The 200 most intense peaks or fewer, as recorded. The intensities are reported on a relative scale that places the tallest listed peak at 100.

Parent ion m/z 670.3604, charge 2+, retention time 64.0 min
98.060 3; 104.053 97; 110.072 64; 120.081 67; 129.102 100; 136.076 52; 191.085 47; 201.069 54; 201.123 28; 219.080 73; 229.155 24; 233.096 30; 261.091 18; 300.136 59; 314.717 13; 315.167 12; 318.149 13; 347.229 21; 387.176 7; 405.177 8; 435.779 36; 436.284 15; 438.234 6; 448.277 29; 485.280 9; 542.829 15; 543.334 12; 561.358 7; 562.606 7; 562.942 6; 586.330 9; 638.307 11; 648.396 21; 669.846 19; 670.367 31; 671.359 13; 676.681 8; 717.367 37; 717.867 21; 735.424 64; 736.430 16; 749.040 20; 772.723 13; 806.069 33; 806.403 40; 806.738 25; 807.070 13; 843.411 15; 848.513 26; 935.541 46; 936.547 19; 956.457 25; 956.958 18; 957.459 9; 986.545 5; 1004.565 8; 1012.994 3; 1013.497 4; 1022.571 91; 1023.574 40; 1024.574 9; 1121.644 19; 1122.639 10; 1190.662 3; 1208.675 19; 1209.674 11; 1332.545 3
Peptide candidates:
1) MSVSSLSSITSLK [firm, 99%]
Mods: none | Calculated mass: 1338.7065 Da | Mass error: -0.2 ppm | Cleavages seen: 10 of 12 | Taxon: Mus musculus | Measured neutral mass: 1338.706 Da
Fragment matches: y1-H2O = 129.102; Imm-M = 104.053; y10 = 1022.571; b2 = 219.080; y7 = 735.424; b3-H2O = 300.136; b2-H2O = 201.069; a2 = 191.085; y9 = 935.541; y10+i = 1023.574; y4 = 448.277; int. SL = 201.123; y8 = 848.513; y3 = 347.229; y6 = 648.396; y11 = 1121.644; y9+i = 936.547; y12 = 1208.675; y7+i = 736.430; b3 = 318.149; y12+i = 1209.674; y11+i = 1122.639; y10+2i = 1024.574; b4 = 405.177; y10-H2O = 1004.565; y5 = 561.358; y12-H2O = 1190.662

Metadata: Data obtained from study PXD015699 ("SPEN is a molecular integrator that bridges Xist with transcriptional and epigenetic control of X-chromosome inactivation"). Sample source (organism): Mus musculus. Recorded for this sample: material: nuclear extract; extract: GFP-trap immunoprecipitate. Cleavage enzyme: trypsin. Mass spectrometer Q Exactive HF-X, fragmentation HCD.